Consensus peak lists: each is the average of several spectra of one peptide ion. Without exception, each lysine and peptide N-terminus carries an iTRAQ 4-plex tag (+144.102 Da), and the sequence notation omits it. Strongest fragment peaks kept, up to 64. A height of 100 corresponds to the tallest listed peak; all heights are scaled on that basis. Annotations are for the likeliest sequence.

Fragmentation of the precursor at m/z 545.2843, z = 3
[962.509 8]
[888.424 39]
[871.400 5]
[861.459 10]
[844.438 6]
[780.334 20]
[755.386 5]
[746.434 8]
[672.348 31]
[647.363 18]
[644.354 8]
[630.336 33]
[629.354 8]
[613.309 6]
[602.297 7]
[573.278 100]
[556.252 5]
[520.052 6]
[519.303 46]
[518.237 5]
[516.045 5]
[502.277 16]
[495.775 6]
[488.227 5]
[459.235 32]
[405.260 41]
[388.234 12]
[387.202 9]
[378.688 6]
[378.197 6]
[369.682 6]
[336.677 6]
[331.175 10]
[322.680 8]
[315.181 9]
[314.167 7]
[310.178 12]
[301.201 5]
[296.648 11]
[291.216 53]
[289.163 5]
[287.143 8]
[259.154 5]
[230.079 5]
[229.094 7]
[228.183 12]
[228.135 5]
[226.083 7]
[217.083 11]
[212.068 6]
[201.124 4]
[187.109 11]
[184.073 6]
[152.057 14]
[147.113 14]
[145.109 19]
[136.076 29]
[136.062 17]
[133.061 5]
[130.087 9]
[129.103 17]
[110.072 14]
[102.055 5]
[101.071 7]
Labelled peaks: 101.071 [imm. Q], 102.055 [imm. E], 145.109 [whole tag], 201.124 [internal VT], 217.083 [internal TD], 228.135 [internal VQ], 229.094 [internal NN], 291.216 [y1+], 331.175 [b2+], 388.234 [y2-NH3+], 405.260 [y2+], 459.235 [b3+], 502.277 [y3-NH3+], 519.303 [y3+], 556.252 [b4-NH3+], 573.278 [b4+], 629.354 [y4-H2O+], 630.336 [y4-NH3+], 644.354 [a5+], 647.363 [y4+], 672.348 [b5+], 746.434 [y5+], 755.386 [b6-H2O+], 844.438 [y6-NH3+], 861.459 [y6+], 871.400 [b7-NH3+], 888.424 [b7+], 962.509 [y7+]
First choice: GEQNVTDVQNNK - 99%
Elemental formula: C61[13C]6H112N20[15N]2O25
Calculated monoisotopic mass: 1632.8311 Da
Intensity explained: 63%
Order not shown by the fragments: G1-E2

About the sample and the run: Species of origin: Plasmodium falciparum. MS/MS fragmentation: HCD.